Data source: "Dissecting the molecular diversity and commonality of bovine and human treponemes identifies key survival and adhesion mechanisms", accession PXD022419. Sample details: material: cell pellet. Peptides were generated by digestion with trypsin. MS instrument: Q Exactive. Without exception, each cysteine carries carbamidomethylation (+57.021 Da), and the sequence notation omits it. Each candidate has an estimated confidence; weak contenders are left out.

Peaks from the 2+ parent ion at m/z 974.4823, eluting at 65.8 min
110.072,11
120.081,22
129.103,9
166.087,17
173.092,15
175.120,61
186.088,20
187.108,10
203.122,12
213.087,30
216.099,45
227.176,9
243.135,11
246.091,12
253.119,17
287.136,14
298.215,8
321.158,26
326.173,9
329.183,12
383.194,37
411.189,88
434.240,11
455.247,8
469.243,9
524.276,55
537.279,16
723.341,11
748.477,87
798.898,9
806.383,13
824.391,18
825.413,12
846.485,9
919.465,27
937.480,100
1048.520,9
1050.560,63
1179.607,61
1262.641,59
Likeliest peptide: SQIAHGETLLETANMVSF (99%)
PTMs: none; Molecular formula: C84H134N22O29S; Error: +4.8 ppm; Intensity explained: 59%; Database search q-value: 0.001; Protein match: Knotted carbamoyltransferase YgeW (ygeW, A0A0B7GWW4); Cleavage: one end was not made by the enzyme; Order not fixed by the main ion series: S1-Q2, A4-H5, G6-E7, T12-V16
Annotated peaks:
110.072,11 "imm(H)"
120.081,22 "imm(F)"
129.103,9 "none"
166.087,17 "y1"
173.092,15 "internal TA"
175.120,61 "none"
186.088,20 "internal AN"
187.108,10 "internal VS"
203.122,12 "none"
213.087,30 "none"
216.099,45 "b2"
227.176,9 "internal LL"
243.135,11 "internal LE"
246.091,12 "internal NM"
253.119,17 "y2"
287.136,14 "internal TAN"
298.215,8 "none"
321.158,26 "none"
326.173,9 "none"
329.183,12 "b3"
383.194,37 "b4-NH3"
411.189,88 "none"
434.240,11 "none"
455.247,8 "none"
469.243,9 "b9^2"
524.276,55 "none"
537.279,16 "b5"
723.341,11 "b7"
748.477,87 "none"
798.898,9 "none"
806.383,13 "b8-H2O"
824.391,18 "b8"
825.413,12 "none"
846.485,9 "none"
919.465,27 "b9-H2O"
937.480,100 "b9"
1048.520,9 "none"
1050.560,63 "b10"
1179.607,61 "b11"
1262.641,59 "b12-H2O"